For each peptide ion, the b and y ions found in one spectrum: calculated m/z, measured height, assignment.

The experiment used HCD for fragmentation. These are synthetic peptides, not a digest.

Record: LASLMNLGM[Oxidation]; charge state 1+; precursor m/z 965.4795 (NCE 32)
166.053	555	y1
223.075	999	y2
272.160	757	b3
336.159	616	y3
385.245	494	b4
450.202	596	y4
581.242	434	y5
743.412	717	b7

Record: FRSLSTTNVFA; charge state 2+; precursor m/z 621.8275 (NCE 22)
237.123	899	y2
336.192	30	y3
450.235	20	y4
454.235	220	b8++
503.769	869	b9++
577.304	180	b10++
692.373	70	b6
793.420	50	b7
907.463	390	b8
1006.532	999	b9

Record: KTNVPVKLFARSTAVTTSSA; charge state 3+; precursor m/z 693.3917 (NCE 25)
177.087	809	y2
230.150	20	b2
264.119	310	y3
365.167	110	y4
440.784	20	b8++
443.261	120	b4
466.214	140	y5
514.319	20	b9++
565.283	20	y6
639.382	40	b6
721.928	70	b13++
757.446	200	b14++
767.477	30	b7
806.980	999	b15++
818.457	30	y16++
857.504	769	b16++
908.028	809	b17++
925.013	50	y18++
951.544	819	b18++
975.536	120	y19++
995.060	90	b19++

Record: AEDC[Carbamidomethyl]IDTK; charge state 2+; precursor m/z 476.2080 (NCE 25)
147.113	30	y1
201.087	410	b2
248.160	160	y2
316.114	60	b3
363.187	110	y3
376.168	20	y6++
440.689	50	y7++
476.271	120	y4
589.229	10	b5
636.302	140	y5
704.256	50	b6
751.329	999	y6
880.372	100	y7